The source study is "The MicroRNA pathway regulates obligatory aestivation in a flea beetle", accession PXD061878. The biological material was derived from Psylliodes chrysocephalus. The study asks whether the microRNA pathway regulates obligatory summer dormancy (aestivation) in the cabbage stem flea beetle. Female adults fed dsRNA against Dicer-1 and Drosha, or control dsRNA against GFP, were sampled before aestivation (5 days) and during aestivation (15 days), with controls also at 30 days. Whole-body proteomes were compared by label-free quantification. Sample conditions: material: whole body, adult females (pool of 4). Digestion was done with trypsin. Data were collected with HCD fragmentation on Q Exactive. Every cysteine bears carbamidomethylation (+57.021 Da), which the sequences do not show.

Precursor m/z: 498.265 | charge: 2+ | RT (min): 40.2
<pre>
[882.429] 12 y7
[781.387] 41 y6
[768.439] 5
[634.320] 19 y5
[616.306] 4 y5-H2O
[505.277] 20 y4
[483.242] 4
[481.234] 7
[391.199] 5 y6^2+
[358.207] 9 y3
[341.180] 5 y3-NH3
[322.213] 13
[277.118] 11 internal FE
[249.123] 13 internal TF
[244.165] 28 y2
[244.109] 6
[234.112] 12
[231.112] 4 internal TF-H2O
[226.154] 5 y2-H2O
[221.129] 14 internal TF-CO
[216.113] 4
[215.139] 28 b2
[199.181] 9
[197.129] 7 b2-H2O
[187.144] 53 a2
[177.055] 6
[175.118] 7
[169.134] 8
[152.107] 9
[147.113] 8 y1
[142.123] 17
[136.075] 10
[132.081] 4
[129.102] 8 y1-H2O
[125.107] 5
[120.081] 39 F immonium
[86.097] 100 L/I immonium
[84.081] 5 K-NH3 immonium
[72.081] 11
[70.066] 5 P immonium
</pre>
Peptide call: LTFEFNPK, 99%
Modifications: none
Formula: C48H70N10O13
Monoisotopic mass: 994.5124 Da
Explained intensity: 76%
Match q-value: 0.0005
From protein: Ku70/Ku80 N-terminal alpha/beta domain-containing protein (PSYICH_LOCUS2749, A0A9P0G3W2)
Position in protein: 429-436
Species: Psylliodes chrysocephalus
Order taken from the database: none